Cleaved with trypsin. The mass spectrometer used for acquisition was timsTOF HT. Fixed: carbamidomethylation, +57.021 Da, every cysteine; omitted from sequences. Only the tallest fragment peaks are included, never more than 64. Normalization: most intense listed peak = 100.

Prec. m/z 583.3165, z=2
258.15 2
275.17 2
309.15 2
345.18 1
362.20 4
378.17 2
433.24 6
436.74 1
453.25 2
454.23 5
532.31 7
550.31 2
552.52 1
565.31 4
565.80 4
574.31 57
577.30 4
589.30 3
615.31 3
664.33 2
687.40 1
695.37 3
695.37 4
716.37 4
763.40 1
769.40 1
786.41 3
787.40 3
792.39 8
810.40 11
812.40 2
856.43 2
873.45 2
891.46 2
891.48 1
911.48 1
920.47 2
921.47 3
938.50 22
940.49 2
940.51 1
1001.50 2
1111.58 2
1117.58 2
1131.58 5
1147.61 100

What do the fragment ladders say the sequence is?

Precursor neutral mass is 1164.618 Da (m/z 583.3165, charge state 2+).

The y ions, taken from the C-terminus, build up from water plus a proton (19.018):
y2 275.17: +256.15 = possibly K + Q (order not shown)
y3 362.20: +87.03 = S
y4 433.24: +71.04 = A
y5 532.31: +99.07 = V
y6 695.37: +163.06 = Y
y7 810.40: +115.03 = D
y8 938.50: +128.10 = K
Last y -> MH+ (whole peptide): 227.13 = possibly A + R, or L/I + N, or Q + V (order not shown)

That gives [227.13]KDYVAS[256.15]; these steps do not settle the rest.

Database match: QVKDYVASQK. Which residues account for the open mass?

- QV: calculated 227.127, observed 227.13
- QK: calculated 256.154, observed 256.15
Whole peptide: calculated 1164.614 Da, measured 1164.618.

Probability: 99%
Peaks accounted for: 258.15: y2-17 | 275.17: y2 | 309.15: b5-17(2+) | 345.18: y3-17 | 362.20: y3 | 378.17: DYV internal | 433.24: y4 | 453.25: b4-18 | 454.23: b4-17 | 532.31: y5 | 574.31: p-18(2+) | 695.37: y6 | 716.37: b6-17 | 786.41: b7-18 | 787.40: b7-17 | 792.39: y7-18 | 810.40: y7 | 873.45: b8-18 | 891.46: b8 | 921.47: y8-17 | 938.50: y8 | 1001.50: b9-18